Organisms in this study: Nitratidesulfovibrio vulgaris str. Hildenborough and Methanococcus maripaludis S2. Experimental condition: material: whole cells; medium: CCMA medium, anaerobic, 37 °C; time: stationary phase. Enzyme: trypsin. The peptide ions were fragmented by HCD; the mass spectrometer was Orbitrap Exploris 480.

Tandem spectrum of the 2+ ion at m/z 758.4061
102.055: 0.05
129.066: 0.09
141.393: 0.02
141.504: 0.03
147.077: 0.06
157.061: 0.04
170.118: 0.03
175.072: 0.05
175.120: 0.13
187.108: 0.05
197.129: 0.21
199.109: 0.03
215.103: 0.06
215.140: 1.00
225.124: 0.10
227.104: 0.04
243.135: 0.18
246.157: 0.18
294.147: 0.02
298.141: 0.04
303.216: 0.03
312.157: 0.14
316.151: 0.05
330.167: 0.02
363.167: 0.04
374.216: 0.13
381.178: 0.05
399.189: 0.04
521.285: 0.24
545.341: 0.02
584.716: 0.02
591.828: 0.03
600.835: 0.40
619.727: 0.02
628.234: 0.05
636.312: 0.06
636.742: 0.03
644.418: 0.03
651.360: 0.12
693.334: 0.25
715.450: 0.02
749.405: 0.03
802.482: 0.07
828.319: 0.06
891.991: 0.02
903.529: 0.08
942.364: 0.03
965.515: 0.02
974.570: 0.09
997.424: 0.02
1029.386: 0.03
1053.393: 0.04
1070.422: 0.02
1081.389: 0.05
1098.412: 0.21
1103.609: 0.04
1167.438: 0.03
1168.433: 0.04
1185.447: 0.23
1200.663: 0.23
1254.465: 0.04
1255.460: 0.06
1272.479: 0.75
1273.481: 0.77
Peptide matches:
#1 DVTPEATSAVIEKR [99%]
Molecular formula: C64H110N18O24
Monoisotopic mass: 1514.7940 Da
Intensity explained: 22%
Backbone bonds with an ion: 10 of 13
Source protein: Molybdopterin adenylyltransferase (DVU_0971, Q72DF8)
Residues: 83-96
Neutral mass: 1514.798 Da
Order taken from the database: D1-V2, A9-V10, I11-E12
Labelled peaks:
imm(E)	102.055
y1	175.120
a2	187.108
b2	215.103
b3-H2O	298.141
y2	303.216
b3	316.151
int. TPEA	399.189
y4	545.341
y11-H2O++	591.828
y11++	600.835
y12++	651.360
y6	715.450
precursor-H2O++	749.405
y7	802.482
y8	903.529
y9	974.570
y10	1103.609
y11	1200.663